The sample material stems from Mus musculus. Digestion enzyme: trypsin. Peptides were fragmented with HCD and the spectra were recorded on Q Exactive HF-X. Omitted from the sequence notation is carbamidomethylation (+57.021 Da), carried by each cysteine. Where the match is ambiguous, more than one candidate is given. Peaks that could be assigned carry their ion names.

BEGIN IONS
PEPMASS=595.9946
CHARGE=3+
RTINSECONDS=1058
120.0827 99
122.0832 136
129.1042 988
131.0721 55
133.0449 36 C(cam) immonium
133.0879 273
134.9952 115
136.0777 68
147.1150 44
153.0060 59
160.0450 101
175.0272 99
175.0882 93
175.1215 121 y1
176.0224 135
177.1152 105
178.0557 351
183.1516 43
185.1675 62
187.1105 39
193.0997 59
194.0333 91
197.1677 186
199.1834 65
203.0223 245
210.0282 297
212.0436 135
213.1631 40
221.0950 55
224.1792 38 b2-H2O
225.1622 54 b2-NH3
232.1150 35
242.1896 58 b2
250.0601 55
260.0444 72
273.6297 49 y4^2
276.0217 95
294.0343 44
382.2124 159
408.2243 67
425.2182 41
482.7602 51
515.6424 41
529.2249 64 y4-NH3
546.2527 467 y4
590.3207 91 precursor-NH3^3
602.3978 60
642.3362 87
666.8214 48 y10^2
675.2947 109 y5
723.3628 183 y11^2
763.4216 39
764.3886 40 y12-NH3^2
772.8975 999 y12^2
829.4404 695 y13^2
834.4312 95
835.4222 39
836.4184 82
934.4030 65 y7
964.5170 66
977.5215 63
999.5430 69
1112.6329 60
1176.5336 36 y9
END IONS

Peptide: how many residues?
Its length is 14 residues.

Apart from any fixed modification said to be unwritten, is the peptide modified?
No, there is none to report.

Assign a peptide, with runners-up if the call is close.
KIVLRLECVEPNCR
Chance of being right: 90%